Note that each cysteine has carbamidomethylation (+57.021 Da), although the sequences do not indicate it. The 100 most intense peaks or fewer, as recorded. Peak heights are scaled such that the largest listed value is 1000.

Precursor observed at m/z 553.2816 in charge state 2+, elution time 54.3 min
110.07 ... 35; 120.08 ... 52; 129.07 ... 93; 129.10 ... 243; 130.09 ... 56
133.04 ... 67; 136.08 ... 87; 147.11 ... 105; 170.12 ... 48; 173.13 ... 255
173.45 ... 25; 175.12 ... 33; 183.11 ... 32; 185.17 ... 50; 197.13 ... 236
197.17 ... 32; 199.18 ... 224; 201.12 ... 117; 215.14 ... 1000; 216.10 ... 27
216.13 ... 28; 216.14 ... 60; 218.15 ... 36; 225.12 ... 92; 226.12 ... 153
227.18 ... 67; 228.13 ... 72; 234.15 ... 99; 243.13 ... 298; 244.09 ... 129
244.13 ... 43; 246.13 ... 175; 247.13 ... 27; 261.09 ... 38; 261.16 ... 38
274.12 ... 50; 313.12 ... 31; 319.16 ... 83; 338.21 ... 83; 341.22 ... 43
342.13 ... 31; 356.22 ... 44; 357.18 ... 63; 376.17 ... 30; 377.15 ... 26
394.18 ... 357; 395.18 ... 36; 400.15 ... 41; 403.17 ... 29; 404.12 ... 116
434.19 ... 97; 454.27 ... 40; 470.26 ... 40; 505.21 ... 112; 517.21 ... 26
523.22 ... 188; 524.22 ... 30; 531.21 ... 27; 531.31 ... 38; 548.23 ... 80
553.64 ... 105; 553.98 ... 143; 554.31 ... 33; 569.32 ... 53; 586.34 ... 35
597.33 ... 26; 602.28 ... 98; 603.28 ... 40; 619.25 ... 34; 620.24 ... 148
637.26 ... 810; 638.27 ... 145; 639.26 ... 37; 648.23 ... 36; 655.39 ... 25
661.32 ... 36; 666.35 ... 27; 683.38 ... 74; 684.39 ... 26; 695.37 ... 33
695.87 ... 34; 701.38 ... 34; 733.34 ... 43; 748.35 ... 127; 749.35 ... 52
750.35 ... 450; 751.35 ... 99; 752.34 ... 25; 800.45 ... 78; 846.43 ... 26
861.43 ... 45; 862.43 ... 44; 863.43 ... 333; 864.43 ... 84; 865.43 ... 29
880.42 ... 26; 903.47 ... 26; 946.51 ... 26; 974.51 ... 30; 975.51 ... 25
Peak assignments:
129.10 y1-H2O
130.09 y1-NH3
133.04 immonium C(cam)
147.11 y1
199.18 int(IL-CO)
215.14 a2
216.10 int(NE-CO)
216.13 y2-H2O
216.14 a2 13C
225.12 b2-H2O
227.18 int(IL)
228.13 int(IN)
234.15 y2
243.13 b2
244.09 int(NE)
338.21 b3-H2O
341.22 int(LIN)
356.22 b3
357.18 int(INE)
376.17 y3-H2O
377.15 y3-NH3
394.18 y3
395.18 y3 13C
404.12 int(NEC)
470.26 int(LINE)
505.21 y4-H2O
517.21 int(INEC)
523.22 y4
524.22 y4 13C
619.25 y5-H2O
620.24 y5-NH3
637.26 y5
638.27 y5 13C
639.26 y5 13C2
695.37 b6-NH3
750.35 y6
751.35 y6 13C
863.43 y7
864.43 y7 13C
865.43 y7 13C2
Assignment: EILINECSK
Est. probability: 99%
Runners-up: none
Modifications: only the fixed ones
Share of listed intensity explained: 63%
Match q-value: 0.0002
Protein match: Uncharacterized protein (HMPREF0397_0082, D5RA47)
Protein positions: 166-174
Protein's organism: Fusobacterium nucleatum
Residues whose order the peaks leave open: E1-I2
Likely interfering peptide: IRGIGGEYGAVTGRPR, 3+, precursor 553.64. Ions: y1 175.12, y5 586.34, b7 683.38, b9 903.47, b10 974.51

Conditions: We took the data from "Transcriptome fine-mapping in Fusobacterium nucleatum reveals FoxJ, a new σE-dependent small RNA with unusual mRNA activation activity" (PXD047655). Sampled organism(s): Fusobacterium nucleatum subsp. nucleatum ATCC 23726. The sample: strain: ATCC 23726; material: cells; genome: NZ_CP028109.1. Cleavage enzyme: trypsin. Acquisition: HCD on Orbitrap Fusion.